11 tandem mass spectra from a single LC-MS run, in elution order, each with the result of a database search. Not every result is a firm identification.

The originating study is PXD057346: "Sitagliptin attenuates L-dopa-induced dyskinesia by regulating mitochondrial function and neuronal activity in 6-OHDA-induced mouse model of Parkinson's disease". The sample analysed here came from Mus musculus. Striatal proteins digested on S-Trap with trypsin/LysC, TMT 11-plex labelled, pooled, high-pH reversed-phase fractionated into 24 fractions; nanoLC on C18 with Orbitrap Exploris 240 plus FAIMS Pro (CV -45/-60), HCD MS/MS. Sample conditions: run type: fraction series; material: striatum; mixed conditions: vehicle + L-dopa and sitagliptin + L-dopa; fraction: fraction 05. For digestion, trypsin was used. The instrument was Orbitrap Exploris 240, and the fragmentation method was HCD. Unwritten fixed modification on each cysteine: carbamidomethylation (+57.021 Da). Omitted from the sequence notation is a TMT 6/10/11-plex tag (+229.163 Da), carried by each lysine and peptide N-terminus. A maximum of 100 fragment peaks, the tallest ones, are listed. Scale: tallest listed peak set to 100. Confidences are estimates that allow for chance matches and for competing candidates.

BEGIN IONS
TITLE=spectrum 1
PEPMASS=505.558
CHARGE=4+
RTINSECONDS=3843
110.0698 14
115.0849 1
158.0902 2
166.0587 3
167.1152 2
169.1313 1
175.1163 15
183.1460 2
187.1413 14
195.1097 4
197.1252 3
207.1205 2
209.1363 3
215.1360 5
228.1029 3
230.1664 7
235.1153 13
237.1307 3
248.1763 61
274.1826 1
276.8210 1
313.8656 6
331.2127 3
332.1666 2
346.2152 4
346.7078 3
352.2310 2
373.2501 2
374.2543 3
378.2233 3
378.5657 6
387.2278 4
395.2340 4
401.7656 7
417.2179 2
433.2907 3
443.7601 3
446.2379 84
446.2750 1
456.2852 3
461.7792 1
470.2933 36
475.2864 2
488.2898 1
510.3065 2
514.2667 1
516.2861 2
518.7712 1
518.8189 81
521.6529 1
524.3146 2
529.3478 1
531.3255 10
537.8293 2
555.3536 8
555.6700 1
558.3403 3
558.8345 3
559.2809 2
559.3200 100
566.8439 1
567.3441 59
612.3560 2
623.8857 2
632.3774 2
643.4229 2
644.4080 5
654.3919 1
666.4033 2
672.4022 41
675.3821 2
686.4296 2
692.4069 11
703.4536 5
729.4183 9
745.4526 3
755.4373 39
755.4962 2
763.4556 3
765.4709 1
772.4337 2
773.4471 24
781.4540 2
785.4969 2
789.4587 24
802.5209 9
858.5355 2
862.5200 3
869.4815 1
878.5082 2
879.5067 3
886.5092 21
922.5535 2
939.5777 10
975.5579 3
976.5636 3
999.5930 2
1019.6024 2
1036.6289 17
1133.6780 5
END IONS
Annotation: -
Peptide call: no reliable match

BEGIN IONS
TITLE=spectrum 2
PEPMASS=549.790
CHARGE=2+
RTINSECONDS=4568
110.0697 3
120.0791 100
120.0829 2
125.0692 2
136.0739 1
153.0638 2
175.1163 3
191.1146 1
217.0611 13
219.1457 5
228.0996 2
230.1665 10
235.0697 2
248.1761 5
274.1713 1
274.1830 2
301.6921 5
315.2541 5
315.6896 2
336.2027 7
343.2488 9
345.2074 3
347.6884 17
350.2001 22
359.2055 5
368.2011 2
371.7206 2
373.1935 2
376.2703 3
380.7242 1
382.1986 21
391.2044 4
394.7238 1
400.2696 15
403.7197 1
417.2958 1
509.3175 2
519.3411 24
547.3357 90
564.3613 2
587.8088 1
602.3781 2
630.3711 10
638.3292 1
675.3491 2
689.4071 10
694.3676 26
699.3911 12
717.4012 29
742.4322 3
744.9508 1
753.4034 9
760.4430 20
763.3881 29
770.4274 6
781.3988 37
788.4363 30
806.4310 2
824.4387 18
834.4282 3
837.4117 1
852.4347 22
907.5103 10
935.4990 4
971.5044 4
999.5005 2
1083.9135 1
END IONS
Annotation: -
Peptide call: unknown

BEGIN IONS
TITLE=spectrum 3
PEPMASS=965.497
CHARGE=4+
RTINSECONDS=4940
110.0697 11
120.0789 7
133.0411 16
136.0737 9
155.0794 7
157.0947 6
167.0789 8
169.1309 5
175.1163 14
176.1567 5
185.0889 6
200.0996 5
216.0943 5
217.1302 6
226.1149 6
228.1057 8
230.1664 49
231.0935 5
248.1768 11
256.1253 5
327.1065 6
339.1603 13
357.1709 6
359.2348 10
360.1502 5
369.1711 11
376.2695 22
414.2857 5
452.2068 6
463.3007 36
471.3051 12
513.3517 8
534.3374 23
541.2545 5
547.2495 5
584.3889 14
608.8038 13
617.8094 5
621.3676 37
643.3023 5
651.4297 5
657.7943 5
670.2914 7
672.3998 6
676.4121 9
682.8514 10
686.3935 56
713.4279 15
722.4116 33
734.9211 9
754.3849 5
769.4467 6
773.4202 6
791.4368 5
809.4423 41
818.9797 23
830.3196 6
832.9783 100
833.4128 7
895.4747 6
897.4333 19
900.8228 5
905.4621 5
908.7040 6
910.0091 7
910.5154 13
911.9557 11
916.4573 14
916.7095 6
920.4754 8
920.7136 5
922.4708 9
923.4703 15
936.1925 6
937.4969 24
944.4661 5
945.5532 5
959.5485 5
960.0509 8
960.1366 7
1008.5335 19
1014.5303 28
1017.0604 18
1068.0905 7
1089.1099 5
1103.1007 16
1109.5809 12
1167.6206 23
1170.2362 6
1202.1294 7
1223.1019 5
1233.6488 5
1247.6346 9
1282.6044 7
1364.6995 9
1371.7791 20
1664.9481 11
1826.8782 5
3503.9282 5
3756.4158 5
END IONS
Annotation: -
Peptide call: no confident match

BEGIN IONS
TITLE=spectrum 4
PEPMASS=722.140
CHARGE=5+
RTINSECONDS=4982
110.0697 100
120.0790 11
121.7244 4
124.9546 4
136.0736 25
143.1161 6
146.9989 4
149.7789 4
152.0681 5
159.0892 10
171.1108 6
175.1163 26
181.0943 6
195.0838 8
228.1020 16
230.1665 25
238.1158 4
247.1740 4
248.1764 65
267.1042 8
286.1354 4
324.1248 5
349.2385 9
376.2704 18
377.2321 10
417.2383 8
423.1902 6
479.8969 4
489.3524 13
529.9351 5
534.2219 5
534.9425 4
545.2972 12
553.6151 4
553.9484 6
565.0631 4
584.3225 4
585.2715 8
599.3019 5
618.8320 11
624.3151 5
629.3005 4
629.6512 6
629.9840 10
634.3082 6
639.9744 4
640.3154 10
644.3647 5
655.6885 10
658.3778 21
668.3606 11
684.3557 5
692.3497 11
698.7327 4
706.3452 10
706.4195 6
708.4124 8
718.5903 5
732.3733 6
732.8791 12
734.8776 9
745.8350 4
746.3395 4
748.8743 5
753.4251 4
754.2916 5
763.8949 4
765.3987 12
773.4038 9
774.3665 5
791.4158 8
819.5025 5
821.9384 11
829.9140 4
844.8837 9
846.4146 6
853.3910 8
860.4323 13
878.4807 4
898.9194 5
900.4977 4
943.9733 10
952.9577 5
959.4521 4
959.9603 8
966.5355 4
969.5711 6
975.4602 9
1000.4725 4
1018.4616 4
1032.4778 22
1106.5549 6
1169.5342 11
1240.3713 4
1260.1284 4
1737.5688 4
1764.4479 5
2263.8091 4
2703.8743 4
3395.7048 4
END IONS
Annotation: -
Peptide call: none found

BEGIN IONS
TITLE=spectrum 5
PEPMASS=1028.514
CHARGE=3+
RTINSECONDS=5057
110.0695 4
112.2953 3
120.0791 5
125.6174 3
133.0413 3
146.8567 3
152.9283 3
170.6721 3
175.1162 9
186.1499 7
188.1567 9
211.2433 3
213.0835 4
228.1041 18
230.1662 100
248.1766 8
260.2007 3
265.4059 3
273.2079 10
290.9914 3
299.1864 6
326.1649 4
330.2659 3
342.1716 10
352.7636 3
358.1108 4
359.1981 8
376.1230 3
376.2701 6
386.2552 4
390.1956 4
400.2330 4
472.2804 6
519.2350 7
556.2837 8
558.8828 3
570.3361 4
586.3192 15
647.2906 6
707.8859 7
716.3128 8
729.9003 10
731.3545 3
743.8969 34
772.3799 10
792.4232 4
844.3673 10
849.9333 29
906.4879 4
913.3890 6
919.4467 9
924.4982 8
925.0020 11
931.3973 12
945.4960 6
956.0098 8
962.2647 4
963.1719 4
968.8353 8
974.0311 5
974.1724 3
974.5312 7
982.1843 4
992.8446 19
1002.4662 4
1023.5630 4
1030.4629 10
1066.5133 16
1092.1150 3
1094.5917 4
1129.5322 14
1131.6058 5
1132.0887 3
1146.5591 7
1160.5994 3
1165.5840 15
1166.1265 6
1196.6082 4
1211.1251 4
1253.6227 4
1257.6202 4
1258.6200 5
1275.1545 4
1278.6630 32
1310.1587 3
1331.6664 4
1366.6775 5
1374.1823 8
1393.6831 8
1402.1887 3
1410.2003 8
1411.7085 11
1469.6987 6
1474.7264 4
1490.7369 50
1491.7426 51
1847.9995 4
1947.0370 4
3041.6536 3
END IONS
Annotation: -
Peptide call: unknown

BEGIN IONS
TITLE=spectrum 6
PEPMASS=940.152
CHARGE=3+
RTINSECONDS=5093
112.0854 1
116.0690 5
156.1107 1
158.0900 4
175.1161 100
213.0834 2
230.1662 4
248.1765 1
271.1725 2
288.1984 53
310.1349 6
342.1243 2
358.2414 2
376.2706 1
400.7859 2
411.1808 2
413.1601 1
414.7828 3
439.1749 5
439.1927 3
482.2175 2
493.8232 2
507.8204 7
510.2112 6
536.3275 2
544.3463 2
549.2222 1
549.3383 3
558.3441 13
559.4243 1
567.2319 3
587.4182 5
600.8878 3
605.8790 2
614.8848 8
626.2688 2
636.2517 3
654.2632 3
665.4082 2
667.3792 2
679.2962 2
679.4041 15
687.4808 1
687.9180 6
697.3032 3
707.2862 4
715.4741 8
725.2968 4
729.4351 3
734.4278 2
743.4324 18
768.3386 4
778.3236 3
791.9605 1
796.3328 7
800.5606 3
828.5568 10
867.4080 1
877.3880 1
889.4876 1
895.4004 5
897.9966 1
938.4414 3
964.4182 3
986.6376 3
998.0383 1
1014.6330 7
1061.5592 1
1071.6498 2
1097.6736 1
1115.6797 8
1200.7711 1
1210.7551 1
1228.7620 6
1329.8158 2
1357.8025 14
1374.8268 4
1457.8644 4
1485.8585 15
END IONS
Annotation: -
Peptide call: unassigned

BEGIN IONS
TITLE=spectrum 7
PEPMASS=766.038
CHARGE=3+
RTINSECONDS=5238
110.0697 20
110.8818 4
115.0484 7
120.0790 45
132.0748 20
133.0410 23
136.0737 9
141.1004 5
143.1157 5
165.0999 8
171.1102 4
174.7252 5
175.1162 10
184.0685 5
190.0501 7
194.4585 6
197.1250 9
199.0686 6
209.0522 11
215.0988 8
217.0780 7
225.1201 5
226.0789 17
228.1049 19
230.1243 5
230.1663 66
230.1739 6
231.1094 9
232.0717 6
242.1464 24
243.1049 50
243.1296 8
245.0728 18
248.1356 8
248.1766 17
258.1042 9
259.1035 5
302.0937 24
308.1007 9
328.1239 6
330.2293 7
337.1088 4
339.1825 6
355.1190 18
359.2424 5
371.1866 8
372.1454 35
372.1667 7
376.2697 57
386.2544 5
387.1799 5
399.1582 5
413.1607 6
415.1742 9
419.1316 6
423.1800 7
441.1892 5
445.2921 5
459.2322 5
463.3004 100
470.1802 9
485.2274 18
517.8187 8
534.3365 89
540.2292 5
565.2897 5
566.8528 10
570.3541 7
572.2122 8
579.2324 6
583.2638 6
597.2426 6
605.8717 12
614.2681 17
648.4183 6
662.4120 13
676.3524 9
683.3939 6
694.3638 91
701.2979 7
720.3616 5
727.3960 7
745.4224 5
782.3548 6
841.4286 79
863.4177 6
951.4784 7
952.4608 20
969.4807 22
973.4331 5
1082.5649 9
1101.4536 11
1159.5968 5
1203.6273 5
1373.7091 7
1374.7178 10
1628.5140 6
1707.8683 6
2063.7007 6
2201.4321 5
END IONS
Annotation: -
Peptide call: none found

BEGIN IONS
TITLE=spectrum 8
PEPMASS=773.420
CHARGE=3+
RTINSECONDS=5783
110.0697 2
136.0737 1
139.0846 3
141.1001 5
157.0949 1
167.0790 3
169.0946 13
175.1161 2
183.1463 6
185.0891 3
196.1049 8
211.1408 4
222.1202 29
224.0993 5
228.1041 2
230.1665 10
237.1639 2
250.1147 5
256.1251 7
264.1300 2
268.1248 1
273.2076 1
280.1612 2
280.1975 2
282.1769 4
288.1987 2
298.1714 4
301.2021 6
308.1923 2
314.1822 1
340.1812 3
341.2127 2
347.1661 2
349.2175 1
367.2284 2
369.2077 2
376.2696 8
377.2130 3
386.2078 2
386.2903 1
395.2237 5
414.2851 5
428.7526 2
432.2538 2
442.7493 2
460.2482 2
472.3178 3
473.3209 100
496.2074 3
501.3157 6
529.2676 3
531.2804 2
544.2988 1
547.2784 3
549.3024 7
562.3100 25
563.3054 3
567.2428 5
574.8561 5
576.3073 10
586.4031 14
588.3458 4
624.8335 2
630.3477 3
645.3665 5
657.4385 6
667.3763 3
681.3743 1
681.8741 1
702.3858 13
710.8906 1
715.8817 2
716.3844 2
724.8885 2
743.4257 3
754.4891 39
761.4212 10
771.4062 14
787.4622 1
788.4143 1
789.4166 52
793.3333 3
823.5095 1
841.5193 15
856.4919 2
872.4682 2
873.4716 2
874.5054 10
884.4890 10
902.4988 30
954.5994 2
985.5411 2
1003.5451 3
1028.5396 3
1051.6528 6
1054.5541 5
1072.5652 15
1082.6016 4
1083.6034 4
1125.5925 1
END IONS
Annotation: -
Peptide call: no confident match

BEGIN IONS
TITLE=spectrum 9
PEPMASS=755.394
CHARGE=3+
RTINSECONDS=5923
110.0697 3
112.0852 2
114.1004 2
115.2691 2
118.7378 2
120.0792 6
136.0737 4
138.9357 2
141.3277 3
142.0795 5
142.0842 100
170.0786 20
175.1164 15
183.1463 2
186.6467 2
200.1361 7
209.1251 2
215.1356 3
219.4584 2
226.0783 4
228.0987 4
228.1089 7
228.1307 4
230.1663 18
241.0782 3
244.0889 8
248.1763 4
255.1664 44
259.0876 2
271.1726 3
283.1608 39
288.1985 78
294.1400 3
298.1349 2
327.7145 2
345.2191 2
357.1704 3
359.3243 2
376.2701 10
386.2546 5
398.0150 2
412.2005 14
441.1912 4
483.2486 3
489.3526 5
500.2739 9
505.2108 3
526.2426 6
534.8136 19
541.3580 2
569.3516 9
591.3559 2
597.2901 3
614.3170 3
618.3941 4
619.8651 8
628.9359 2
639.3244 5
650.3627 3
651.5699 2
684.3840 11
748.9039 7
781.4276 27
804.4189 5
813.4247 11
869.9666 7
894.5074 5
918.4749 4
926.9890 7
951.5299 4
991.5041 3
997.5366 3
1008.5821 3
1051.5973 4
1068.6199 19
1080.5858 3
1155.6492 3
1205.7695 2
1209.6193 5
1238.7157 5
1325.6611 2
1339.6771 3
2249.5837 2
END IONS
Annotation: -
Peptide call: not identified

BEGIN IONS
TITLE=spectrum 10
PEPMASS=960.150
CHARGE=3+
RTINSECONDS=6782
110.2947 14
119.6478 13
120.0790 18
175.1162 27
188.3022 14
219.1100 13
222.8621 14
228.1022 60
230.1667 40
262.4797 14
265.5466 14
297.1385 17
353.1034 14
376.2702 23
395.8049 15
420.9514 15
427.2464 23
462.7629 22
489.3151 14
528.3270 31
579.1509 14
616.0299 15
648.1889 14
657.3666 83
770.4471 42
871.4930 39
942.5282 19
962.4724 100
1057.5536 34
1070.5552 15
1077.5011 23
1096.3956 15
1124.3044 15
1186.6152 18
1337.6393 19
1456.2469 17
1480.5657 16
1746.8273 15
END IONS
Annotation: -
Peptide call: unidentified

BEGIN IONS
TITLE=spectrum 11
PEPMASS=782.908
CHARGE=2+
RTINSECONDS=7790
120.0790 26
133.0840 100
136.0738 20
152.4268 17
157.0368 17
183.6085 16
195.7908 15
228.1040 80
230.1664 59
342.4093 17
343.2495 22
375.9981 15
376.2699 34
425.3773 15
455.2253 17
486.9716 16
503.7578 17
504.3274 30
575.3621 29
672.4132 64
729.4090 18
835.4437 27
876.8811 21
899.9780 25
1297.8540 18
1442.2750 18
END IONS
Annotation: -
Peptide call: not identified